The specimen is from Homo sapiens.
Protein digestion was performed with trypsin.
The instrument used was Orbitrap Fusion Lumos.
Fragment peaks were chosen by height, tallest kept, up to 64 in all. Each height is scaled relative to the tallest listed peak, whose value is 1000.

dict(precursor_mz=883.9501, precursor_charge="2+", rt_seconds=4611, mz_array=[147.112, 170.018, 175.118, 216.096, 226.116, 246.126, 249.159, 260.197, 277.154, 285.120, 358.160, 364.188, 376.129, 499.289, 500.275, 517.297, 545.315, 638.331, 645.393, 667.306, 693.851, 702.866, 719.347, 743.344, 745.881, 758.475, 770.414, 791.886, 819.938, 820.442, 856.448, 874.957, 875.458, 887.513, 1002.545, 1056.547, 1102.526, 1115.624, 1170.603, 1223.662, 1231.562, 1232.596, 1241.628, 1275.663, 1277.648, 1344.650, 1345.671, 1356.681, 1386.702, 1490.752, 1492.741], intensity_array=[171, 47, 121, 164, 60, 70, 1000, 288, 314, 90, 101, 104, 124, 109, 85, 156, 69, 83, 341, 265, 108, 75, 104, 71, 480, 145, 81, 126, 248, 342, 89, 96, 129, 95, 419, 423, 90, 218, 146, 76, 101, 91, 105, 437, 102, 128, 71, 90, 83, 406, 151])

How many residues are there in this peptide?
The peptide is 14 residues long.

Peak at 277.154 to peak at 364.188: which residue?
For a gap of 87.034, the match is serine (S), with residue mass 87.032.

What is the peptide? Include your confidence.
YISQC[+57.0215]IDEIKQELK (prob. 0.99)

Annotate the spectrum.
* 147.112 = y1
* 216.096 = SQ internal
* 249.159 = a2
* 260.197 = y2
* 277.154 = b2
* 358.160 = IDE internal
* 364.188 = b3
* 376.129 = SQC[+57.0215] internal
* 499.289 = y4-H2O
* 500.275 = y4-NH3
* 517.297 = y4
* 638.331 = y10^2
* 645.393 = y5
* 693.851 = y11-NH3^2
* 745.881 = y12^2
* 758.475 = y6
* 874.957 = parent-H2O^2
* 875.458 = parent-H2O^2+i
* 887.513 = y7
* 1002.545 = y8
* 1115.624 = y9
* 1232.596 = b10-H2O
* 1275.663 = y10
* 1386.702 = y11-NH3
* 1490.752 = y12